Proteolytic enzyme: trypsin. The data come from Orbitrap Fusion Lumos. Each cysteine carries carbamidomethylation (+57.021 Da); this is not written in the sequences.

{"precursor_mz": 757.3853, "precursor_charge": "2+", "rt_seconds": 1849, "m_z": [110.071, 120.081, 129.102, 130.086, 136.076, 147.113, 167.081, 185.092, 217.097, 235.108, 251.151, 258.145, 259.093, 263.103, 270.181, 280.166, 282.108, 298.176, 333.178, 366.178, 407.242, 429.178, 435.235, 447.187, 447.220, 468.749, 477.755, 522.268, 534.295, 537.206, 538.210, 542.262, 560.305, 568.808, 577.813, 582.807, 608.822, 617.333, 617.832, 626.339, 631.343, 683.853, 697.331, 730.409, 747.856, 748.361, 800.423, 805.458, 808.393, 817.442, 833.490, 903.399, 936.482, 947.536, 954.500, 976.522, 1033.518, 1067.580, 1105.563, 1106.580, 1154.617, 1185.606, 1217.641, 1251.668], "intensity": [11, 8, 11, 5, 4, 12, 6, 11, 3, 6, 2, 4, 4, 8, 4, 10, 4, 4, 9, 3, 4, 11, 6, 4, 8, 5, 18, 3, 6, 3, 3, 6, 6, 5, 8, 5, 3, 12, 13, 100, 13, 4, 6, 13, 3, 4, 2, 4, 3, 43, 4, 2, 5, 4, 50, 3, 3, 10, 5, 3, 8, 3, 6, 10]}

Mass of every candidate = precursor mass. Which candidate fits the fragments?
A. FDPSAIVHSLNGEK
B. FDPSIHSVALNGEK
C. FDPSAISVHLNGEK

B

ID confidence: almost certain
Fragment ions: 110.071 = immonium H, 120.081 = immonium F, 129.102 = y1-H2O+, 130.086 = y1-NH3+, 147.113 = y1+, 167.081 = int. PS-H2O, 185.092 = int. PS, 235.108 = a2+, 251.151 = int. IH, 258.145 = y2-H2O+, 263.103 = b2+, 280.166 = int. PSI-H2O, 298.176 = int. PSI, 333.178 = y3+, 429.178 = b4-H2O+, 435.235 = int. PSIH, 447.187 = b4+, 447.220 = y4+, 468.749 = y9-H2O++, 477.755 = y9++, 522.268 = int. PSIHS, 534.295 = y10++, 542.262 = b5-H2O+, 560.305 = y5+, 568.808 = y11-H2O++, 577.813 = y11++, 617.333 = y12-H2O++, 617.832 = y12-NH3++, 626.339 = y12++, 631.343 = y6+, 683.853 = y13++, 697.331 = b6+, 730.409 = y7+, 800.423 = y8-NH3+, 817.442 = y8+, 936.482 = y9-H2O+, 954.500 = y9+, 1067.580 = y10+, 1154.617 = y11+, 1251.668 = y12+